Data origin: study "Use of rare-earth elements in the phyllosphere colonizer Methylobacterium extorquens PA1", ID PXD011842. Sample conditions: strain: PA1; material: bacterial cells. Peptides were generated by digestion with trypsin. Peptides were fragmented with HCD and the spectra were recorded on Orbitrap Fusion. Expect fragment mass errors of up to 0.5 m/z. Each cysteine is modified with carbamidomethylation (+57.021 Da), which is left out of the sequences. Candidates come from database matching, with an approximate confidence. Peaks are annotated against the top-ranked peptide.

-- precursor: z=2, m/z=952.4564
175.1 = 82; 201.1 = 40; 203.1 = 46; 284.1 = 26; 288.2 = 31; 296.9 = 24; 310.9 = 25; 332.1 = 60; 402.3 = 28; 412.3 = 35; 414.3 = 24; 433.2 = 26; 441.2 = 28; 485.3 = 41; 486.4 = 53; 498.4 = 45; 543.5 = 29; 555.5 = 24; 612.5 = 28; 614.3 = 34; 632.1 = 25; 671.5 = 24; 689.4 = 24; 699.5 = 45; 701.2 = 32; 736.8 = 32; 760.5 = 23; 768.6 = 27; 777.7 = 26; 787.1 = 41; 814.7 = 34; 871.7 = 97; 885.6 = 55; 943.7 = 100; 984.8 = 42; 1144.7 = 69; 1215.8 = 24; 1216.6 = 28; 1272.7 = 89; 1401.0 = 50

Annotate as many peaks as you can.
y1 or a2 175.1; b2 203.1; y2 288.2; b3 332.1; b4 433.2; b5-H2O 486.4; y4 498.4; b6-H2O 543.5; y5 555.5; y6 612.5; b7-H2O 614.3; b7 632.1; b8-H2O 671.5; b8 689.4; y7 699.5; y15^2 701.2; y16^2 736.8; b9 760.5; y17^2 787.1; y8 814.7; y9 871.7; precursor-H2O^2 943.7; y10 984.8; y11 1144.7; y12 1215.8; y13 1272.7; y15 1401.0

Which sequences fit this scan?
MAETAGAGACLGDSGGPILR (prob. 99%)

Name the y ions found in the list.
y2, y4, y5, y6, y7, y8, y9, y10, y11, y12, y13, y15, y16 and y17.

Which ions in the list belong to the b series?
b2, b3, b4, b7, b8 and b9.

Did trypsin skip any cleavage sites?
The peptide contains none.

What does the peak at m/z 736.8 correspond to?
It is y16^2 at m/z 736.8: the last 16 residues (AGAGACLGDSGGPILR), charge 2+.